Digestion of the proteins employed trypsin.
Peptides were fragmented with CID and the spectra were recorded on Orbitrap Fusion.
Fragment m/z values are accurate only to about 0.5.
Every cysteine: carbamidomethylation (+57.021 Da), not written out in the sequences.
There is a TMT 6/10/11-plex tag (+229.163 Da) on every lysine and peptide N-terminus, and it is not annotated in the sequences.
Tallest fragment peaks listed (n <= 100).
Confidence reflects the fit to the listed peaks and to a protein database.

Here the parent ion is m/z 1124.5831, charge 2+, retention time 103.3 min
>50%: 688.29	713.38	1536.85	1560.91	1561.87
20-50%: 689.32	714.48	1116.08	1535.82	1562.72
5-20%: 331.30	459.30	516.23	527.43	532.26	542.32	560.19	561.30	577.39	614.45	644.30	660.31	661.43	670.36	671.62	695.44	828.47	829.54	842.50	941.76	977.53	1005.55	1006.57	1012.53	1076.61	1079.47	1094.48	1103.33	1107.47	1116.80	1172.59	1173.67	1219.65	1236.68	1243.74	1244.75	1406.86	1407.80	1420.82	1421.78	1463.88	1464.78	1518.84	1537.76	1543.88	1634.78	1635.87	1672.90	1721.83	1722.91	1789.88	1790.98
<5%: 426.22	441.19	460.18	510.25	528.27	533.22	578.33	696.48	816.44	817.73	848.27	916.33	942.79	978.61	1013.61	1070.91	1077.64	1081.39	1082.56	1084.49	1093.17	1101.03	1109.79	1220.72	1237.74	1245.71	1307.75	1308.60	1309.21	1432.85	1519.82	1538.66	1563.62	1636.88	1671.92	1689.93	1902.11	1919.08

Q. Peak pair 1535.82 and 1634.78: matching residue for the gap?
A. That is a gap of 98.96, so it matches valine (V) (residue mass 99.07).

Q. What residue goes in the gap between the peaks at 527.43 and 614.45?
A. The match is serine (S): gap 87.02, residue mass 87.03.

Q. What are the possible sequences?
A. {"TQTQPGYACAIDVSPAALR": "99%"}

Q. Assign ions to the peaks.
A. b1 331.30 | b2-H2O 441.19 | b2 459.30 | b2 iso1 460.18 | y5-NH3 510.25 | y5 527.43 | y5 iso1 528.27 | a3 532.26 | b3-H2O 542.32 | b3 560.19 | y6 614.45 | a4 660.31 | b4-H2O 670.36 | b4 688.29 | b4 iso1 689.32 | y7 713.38 | y7 iso1 714.48 | y8 828.47 | y8 iso1 829.54 | b6 842.50 | y9 941.76 | y9 iso1 942.79 | a7 977.53 | b7 1005.55 | y10 1012.53 | y10 iso1 1013.61 | b8 1076.61 | b8 iso1 1077.64 | y11 1172.59 | y11 iso1 1173.67 | b9-NH3 1219.65 | b9-NH3 iso1 1220.72 | b9 1236.68 | b9 iso1 1237.74 | y12 1243.74 | b10 1307.75 | b10 iso1 1308.60 | y13 1406.86 | b11 1420.82 | b11 iso1 1421.78 | y14 1463.88 | b12-NH3 1518.84 | b12-NH3 iso1 1519.82 | b12 1535.82 | y15-NH3 1543.88 | y15 1560.91 | b13 1634.78 | y16-NH3 1671.92 | b14 1721.83 | y17 1789.88 | a15 1790.98

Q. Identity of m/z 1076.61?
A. Peak at m/z 1076.61, assigned b8: the first 8 residues (TQTQPGYA), charge 1+.

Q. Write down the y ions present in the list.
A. y5, y6, y7, y8, y9, y10, y11, y12, y13, y14, y15 and y17.

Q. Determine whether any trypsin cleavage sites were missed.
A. Missed cleavages: none.